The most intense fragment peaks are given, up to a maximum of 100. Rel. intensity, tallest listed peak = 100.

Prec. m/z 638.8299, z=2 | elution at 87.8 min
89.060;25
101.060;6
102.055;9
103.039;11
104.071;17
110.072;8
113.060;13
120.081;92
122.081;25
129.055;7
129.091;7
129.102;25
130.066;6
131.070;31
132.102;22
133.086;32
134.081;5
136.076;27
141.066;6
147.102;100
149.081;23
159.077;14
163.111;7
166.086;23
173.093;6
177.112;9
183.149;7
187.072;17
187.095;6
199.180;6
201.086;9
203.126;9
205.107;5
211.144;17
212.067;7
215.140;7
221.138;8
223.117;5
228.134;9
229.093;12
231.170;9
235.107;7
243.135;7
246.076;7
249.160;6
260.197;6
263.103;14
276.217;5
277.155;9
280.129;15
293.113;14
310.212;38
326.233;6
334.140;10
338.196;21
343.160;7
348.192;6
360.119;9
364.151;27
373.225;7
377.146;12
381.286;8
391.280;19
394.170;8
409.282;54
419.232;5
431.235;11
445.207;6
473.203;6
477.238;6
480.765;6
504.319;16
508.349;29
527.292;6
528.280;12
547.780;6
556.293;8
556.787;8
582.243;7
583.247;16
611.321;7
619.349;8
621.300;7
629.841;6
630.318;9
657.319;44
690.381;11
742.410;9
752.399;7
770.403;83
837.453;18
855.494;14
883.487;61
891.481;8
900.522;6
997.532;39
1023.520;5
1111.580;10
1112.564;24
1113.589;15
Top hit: REIEELLNNF
How sure: secure
Elemental formula: C56H89N15O19; Theoretical neutral mass: 1275.6459 Da; Precursor error: -0.5 ppm; Bonds covered: 6 of 9; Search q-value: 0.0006; Protein match: Exportin-6 (XPO6, Q96QU8); Position in protein: 29-38; Precursor neutral mass: 1275.645 Da; Residues whose order the peaks leave open: R1-E4
Peak assignments: [(102.055, "imm E"), (120.081, "imm F"), (166.086, "y(1)"), (263.103, "y(2)-NH3"), (280.129, "y(2)"), (377.146, "y(3)-NH3"), (394.170, "y(3)"), (528.280, "b(4)"), (547.780, "b(9)-NH3²⁺"), (556.293, "b(9)²⁺"), (630.318, "precursor-NH3²⁺"), (657.319, "b(5)"), (742.410, "a(6)"), (752.399, "b(6)-H2O"), (770.403, "b(6)"), (855.494, "a(7)"), (883.487, "b(7)"), (997.532, "b(8)"), (1111.580, "b(9)")]

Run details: The sample was taken from Homo sapiens. Conditions of this sample: strain: HMy2.C1R transfected with HLA-B*40:02; material: B lymphoblastoid cells; extract: HLA class I-bound peptides (W6/32 immunoaffinity, acid elution). There was no protease digestion in this experiment. Fragmentation: HCD; instrument: Q Exactive.